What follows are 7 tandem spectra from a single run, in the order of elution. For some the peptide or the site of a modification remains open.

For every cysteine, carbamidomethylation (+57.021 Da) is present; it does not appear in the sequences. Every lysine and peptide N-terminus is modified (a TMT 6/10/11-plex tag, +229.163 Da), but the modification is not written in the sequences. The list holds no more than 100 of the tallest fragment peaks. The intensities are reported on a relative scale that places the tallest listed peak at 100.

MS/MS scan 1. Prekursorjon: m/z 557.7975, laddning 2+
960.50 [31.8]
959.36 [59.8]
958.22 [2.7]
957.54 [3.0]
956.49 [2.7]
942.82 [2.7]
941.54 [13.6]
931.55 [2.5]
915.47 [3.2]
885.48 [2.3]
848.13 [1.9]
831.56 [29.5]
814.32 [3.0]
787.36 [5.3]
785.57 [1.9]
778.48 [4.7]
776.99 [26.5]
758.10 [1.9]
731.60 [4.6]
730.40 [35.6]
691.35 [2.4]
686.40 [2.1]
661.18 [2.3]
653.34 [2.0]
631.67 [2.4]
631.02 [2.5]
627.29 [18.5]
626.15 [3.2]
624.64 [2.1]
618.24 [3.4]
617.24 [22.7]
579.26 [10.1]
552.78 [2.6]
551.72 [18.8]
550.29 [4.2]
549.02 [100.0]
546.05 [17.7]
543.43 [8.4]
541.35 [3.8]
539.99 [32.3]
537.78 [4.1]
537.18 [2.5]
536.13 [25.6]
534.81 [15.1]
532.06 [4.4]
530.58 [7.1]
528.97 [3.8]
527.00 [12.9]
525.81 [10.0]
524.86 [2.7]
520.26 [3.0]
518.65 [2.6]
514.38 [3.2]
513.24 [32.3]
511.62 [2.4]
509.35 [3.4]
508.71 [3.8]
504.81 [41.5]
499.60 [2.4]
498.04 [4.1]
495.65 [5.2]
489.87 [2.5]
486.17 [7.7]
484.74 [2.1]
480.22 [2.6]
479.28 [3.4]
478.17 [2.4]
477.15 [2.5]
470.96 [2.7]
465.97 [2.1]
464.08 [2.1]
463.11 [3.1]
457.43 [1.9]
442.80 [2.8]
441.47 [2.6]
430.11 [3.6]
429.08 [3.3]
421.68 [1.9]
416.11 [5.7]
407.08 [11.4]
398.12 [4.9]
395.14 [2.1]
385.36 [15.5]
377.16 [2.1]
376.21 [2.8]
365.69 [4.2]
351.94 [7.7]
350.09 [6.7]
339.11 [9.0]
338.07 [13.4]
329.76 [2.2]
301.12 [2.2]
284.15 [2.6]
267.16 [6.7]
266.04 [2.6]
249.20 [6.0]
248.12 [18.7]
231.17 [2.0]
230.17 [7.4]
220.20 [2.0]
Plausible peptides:
1) AGAGMITQH	0.99
Ions assigned: 549.02 -> precursor-18^2, 959.36 -> b8, 730.40 -> b6, 960.50 -> b8 isotope, 831.56 -> b7, 617.24 -> b5, 385.36 -> y3, 941.54 -> b8-18, 486.17 -> b4, 618.24 -> b5 isotope, 284.15 -> y2, 301.12 -> b1, 686.40 -> y6

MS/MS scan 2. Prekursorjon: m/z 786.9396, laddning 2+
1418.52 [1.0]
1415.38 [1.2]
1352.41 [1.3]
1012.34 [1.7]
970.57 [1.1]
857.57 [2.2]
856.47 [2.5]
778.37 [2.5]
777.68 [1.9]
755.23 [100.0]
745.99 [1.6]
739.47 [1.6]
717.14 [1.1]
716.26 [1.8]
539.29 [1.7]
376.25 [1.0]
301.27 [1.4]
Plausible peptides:
1) ALM[Oxidation]GSESLYK	0.90
Ions assigned: 539.29 -> y2, 739.47 -> y4, 376.25 -> y1

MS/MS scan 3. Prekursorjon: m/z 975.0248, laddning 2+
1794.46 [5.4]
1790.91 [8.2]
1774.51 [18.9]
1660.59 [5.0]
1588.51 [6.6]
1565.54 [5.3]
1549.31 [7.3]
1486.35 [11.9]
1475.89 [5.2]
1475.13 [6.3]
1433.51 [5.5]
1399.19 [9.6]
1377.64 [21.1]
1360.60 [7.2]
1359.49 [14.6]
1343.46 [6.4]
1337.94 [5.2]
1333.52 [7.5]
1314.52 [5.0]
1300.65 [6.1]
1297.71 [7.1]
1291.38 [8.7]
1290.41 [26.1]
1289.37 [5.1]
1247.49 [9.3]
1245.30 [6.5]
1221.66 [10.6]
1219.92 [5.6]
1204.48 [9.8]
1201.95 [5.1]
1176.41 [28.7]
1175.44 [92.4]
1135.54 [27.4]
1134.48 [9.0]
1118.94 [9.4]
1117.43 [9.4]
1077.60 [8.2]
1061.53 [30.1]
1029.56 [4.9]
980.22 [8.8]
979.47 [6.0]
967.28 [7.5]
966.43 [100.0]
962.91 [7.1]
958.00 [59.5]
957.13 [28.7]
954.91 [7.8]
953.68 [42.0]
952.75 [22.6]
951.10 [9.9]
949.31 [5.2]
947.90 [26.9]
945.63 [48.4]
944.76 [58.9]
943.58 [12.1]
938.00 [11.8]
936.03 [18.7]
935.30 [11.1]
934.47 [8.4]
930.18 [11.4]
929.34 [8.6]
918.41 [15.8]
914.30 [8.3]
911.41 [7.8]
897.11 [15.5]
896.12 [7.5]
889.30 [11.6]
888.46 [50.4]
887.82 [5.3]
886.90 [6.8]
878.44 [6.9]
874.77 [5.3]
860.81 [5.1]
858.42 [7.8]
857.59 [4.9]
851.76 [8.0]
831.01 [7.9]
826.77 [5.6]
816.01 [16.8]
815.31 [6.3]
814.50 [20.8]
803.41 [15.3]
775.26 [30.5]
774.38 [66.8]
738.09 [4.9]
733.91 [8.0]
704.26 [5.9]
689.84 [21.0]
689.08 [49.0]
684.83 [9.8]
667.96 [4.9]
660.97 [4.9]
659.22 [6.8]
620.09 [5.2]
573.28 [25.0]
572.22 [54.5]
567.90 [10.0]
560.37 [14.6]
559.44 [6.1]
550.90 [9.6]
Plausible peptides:
1) AVCVN[Deamidated]GTEPQLSSK	0.98
Ions assigned: 966.43 -> precursor-18^2, 1175.44 -> y9, 774.38 -> b5, 888.46 -> y6, 775.26 -> b5 isotope, 1061.53 -> b8, 1176.41 -> y9 isotope, 1290.41 -> y10, 814.50 -> b6-17, 816.01 -> y13-18^2, 803.41 -> a6, 560.37 -> b3, 889.30 -> y6 isotope, 550.90 -> y8-18^2, 1291.38 -> y10 isotope, 914.30 -> b7-18, 659.22 -> b4, 815.31 -> b6-17 isotope

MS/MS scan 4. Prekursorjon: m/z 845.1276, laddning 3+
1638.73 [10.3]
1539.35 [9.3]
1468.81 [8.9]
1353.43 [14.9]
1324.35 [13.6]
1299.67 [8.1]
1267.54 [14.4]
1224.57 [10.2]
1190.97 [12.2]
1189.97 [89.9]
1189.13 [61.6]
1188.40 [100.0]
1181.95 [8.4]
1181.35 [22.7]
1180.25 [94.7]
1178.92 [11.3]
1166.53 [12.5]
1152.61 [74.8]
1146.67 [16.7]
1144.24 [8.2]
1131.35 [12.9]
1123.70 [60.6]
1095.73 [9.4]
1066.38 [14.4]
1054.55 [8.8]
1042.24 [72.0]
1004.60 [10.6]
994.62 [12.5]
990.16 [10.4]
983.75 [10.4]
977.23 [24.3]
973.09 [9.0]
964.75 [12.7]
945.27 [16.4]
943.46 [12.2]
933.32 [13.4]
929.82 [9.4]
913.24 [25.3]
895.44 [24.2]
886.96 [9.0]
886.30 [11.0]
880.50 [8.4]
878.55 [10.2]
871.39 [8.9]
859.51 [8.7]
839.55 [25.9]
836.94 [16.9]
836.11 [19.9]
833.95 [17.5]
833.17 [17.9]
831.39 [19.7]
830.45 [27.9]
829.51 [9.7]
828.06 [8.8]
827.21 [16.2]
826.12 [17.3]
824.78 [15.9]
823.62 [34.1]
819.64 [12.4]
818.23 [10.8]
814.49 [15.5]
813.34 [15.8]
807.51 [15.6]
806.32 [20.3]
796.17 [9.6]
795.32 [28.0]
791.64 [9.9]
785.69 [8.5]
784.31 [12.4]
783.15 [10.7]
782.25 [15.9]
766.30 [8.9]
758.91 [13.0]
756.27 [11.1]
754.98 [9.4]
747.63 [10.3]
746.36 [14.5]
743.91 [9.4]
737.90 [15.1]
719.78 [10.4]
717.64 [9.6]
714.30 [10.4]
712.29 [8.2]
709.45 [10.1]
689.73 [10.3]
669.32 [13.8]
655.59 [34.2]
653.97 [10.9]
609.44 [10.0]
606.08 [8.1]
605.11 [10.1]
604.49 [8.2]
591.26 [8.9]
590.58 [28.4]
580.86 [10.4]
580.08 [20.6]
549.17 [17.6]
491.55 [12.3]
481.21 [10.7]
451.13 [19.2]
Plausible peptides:
1) PNGGNILVTEENKEEYIR	0.99
Ions assigned: 1180.25 -> b17^2, 1042.24 -> b15^2, 1123.70 -> b16^2, 655.59 -> y8^2, 895.44 -> b7, 580.08 -> y4, 451.13 -> y3, 782.25 -> b6, 1353.43 -> b11, 1066.38 -> y6, 669.32 -> b5, 990.16 -> y14^2, 719.78 -> y9^2, 1638.73 -> y11, 1224.57 -> b10

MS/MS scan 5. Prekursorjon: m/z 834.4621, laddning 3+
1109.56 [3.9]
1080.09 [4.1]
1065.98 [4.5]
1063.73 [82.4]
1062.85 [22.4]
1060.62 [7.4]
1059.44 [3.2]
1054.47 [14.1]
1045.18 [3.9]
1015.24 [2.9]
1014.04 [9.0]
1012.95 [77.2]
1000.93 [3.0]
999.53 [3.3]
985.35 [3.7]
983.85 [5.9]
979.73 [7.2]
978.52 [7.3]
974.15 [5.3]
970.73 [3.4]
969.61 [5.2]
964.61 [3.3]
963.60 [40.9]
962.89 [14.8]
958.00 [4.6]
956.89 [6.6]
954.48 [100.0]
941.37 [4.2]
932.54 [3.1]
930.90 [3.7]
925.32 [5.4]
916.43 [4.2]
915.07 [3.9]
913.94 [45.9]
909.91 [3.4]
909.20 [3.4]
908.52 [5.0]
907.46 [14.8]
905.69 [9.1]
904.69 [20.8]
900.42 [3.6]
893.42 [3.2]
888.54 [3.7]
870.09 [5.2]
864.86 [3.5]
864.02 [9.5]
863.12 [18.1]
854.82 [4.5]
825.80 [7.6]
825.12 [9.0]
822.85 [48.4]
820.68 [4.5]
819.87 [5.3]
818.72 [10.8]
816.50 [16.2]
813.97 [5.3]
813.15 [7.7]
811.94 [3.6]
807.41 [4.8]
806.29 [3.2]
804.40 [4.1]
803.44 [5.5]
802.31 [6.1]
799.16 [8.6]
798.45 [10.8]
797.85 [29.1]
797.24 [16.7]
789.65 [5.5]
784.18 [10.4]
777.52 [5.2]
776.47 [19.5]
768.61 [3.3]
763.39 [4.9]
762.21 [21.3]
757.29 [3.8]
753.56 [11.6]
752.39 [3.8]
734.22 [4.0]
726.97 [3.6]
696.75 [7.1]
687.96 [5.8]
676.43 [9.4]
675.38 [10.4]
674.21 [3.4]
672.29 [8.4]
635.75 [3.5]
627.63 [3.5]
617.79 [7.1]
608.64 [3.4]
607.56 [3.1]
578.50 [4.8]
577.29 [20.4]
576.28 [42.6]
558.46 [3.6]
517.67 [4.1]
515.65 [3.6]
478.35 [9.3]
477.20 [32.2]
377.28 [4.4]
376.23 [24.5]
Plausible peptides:
1) LPHAGEAQ[Deamidated]LSGTMAMTVVTK	0.75
2) LPHAGEAQLSGTMAMTVVTK at M+1	0.15
A deamidated peptide is hard to tell from a heavier isotope of the unmodified one.
Ions assigned under the best match: 1063.73 -> b19^2, 1012.95 -> b18^2, 913.94 -> b16^2, 576.28 -> y3, 963.60 -> b17^2, 477.20 -> y2, 797.85 -> b14^2, 376.23 -> y1, 762.21 -> b13^2, 776.47 -> y5, 907.46 -> y6, 962.89 -> y17^2, 1054.47 -> b19-18^2, 753.56 -> b13-18^2, 675.38 -> y4, 478.35 -> y2 isotope, 799.16 -> y13^2, 978.52 -> y7, 777.52 -> y5 isotope, 908.52 -> y6 isotope, 377.28 -> y1 isotope, 1109.56 -> y8

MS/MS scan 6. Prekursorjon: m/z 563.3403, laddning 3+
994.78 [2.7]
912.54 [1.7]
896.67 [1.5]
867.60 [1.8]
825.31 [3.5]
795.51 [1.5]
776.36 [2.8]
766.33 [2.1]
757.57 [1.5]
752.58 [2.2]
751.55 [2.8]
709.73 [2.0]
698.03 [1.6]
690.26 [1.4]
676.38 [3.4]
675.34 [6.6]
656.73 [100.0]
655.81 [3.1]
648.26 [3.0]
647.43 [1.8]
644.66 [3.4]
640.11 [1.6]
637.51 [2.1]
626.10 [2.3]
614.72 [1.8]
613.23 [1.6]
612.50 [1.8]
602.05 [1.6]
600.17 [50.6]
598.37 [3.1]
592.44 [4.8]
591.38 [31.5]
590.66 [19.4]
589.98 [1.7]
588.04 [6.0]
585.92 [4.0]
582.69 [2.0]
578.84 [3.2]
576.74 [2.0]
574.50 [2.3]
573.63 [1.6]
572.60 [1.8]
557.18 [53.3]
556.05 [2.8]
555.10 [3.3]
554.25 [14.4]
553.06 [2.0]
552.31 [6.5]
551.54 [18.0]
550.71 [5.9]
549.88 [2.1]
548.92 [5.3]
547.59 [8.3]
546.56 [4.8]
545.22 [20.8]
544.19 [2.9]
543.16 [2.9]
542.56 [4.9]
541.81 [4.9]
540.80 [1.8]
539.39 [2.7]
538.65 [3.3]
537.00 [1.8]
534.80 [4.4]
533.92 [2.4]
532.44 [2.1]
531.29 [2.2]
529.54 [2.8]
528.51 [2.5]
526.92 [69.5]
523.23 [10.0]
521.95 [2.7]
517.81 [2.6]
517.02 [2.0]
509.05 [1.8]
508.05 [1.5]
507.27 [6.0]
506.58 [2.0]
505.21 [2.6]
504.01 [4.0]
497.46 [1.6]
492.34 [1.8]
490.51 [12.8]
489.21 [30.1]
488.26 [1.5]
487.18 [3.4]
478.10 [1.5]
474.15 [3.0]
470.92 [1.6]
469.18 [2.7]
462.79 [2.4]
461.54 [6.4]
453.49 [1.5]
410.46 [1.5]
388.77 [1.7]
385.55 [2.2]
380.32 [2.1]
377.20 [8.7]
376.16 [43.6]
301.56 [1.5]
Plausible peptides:
1) LPPTLCTWLK at M+1	0.70
2) something unlisted	0.30
Ions assigned: 656.73 -> b9^2, 557.18 -> precursor-18^3, 600.17 -> b8^2, 376.16 -> y1, 489.21 -> y2, 590.66 -> b8-18^2, 377.20 -> y1 isotope, 675.34 -> y3, 676.38 -> y3 isotope, 751.55 -> b5, 776.36 -> y4

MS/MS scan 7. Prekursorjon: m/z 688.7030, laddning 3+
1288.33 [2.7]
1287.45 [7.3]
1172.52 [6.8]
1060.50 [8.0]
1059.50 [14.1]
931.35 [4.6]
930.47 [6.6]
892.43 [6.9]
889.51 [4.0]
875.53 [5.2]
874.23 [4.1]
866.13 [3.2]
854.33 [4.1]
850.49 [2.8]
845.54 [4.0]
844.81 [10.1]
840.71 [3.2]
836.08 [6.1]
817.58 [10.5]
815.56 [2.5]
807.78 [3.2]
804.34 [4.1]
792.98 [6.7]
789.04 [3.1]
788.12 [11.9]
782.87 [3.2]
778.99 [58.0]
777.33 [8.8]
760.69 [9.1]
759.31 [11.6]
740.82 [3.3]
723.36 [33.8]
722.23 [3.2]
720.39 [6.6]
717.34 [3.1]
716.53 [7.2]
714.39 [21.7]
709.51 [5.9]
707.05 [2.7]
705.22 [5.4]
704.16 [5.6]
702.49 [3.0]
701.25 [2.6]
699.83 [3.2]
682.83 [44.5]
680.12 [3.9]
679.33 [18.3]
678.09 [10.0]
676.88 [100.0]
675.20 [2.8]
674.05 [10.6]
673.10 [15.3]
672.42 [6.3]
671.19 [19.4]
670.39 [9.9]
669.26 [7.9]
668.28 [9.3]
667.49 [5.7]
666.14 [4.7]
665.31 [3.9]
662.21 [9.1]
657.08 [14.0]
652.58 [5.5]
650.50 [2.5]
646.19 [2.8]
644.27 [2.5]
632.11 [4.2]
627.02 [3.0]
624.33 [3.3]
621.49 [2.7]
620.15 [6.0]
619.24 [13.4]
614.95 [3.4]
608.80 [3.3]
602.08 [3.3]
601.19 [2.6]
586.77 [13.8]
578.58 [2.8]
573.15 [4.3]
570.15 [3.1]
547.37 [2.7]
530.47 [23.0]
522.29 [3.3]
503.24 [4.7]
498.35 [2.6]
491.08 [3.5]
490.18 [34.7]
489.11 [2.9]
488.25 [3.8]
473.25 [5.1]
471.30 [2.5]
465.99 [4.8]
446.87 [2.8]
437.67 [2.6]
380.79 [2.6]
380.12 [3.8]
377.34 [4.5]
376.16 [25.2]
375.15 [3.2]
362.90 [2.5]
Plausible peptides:
1) LDN[Deamidated]LMLELDGTENK	0.95
Ions assigned: 778.99 -> b12-18^2, 682.83 -> precursor-18^3, 490.18 -> y2, 723.36 -> b11^2, 376.16 -> y1, 530.47 -> b7^2, 714.39 -> b11-18^2, 673.10 -> b10^2, 1059.50 -> b7, 586.77 -> b8^2, 619.24 -> y3, 788.12 -> b12^2, 759.31 -> y5-18, 844.81 -> b13^2, 668.28 -> b4-18, 777.33 -> y5, 1060.50 -> b7 isotope, 892.43 -> y6, 1172.52 -> b8, 930.47 -> b6, 720.39 -> y4, 620.15 -> y3 isotope, 473.25 -> y2-17, 503.24 -> y7^2, 931.35 -> b6 isotope, 377.34 -> y1 isotope, 573.15 -> b3, 491.08 -> y2 isotope, 624.33 -> y9^2

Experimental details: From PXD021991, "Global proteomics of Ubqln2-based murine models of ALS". Species in the dataset: Homo sapiens and Mus musculus. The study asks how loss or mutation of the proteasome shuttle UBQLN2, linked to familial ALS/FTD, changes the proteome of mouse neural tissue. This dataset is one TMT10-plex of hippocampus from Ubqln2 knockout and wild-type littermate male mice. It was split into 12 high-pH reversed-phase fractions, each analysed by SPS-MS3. Digestion protease: trypsin. Fragmentation was done with CID. Fragment tolerance: 0.5 m/z.